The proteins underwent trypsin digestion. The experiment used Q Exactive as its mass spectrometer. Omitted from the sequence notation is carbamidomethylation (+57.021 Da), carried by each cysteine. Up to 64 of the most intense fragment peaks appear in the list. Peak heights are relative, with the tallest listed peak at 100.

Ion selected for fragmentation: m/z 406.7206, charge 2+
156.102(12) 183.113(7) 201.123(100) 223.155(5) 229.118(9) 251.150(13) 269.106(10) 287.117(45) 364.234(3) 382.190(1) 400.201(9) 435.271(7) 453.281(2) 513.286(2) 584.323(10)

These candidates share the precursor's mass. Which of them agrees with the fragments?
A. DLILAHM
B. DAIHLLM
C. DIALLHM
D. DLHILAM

Choice C, DIALLHM. b and y ions matched: 3 for A, 1 for B, 5 for C and 2 for D.

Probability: 98%
Identified fragments: 201.123 [a2], 223.155 [internal LH-CO], 229.118 [b2], 251.150 [internal LH], 269.106 [y2-H2O], 287.117 [y2], 364.234 [internal LLH], 382.190 [y3-H2O], 400.201 [y3], 435.271 [internal ALLH], 513.286 [y4], 584.323 [y5]